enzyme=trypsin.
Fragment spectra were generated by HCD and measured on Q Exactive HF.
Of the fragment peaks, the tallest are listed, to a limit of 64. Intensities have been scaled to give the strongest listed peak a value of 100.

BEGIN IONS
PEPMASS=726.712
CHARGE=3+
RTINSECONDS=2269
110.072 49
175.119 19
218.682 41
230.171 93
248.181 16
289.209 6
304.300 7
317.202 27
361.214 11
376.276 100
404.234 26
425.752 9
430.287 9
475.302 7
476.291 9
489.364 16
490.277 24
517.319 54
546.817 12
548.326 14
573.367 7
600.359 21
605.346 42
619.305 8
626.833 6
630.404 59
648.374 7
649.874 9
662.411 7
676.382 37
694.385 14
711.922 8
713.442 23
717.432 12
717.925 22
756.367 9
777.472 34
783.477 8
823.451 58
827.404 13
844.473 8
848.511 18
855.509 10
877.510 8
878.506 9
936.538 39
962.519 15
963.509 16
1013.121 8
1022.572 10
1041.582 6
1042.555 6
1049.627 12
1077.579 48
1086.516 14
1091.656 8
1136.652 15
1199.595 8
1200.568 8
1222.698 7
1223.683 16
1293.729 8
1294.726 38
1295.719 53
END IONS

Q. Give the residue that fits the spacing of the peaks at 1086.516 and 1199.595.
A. The distance between the peaks is 113.079, which fits the residue mass of leucine or isoleucine (L/I), 113.084.

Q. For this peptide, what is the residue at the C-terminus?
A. Arginine, written R.

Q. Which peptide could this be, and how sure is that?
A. [+229.1629]-DLAALHEIC[+57.0215]VAHSDELR
Estimated confidence: firm, 99%

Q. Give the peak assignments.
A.
- 175.119: y1
- 619.305: y5
- 756.367: y6
- 827.404: y7
- 1086.516: y9
- 1199.595: y10
- 600.359: b4
- 713.442: b5
- 425.752: b6(2+)
- 490.277: b7(2+)
- 546.817: b8(2+)
- 626.833: b9(2+)
- 317.202: a1
- 430.287: a2
- 110.072: immonium H
- 230.171: intact tag
Looks chimeric with: [+229.1629]-SSIIFAGGDK[+229.1629] (2+, m/z 726.93): y1 376.276, b2 404.234, b3 517.319, y3 548.326, y4 605.346, b4 630.404, y5 676.382, b5 777.472, y6 823.451, b6 848.511, y7 936.538, y8 1049.627, b9 1077.579, y9 1136.652